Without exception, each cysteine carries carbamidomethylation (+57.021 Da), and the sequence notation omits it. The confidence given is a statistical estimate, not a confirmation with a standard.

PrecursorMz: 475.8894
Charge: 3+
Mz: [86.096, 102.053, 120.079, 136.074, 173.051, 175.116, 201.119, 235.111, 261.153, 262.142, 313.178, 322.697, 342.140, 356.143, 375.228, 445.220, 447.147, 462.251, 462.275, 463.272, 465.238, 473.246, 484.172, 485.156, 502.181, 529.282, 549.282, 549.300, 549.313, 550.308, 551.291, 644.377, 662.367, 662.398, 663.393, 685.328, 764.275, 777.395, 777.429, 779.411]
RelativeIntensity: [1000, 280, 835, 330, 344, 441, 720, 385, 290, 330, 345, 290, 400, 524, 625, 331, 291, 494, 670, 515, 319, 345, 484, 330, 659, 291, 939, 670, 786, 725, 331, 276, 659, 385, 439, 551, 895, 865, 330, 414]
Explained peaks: y1 +R at 175.12; y2 +S at 262.14; y3 +L at 375.23; y4 +S at 462.25; y5 +S at 549.30; y6 +L at 662.37; y7 +D at 777.40; b2 +DG at 173.05; b6 at 502.18; b8 +FD at 764.28; y6-H2O at 644.38; b6-H2O at 484.17; b6-NH3 at 485.16; imm L/I at 86.10; imm F at 120.08
ID: DGAGNSFDLSSLSR
Confidence in the match: 99%
Alternatives: none found
Modified residues: none
Explained intensity: 44%
Cleavages seen: 9 of 13
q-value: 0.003
Protein: Cation-independent mannose-6-phosphate receptor (IGF2R, P11717)
Location: 1373-1386
Protein's organism: Homo sapiens
Observed mass: 1424.646 Da

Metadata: The sample derives from Homo sapiens. Digestion: trypsin. The spectra were recorded on TripleTOF 5600.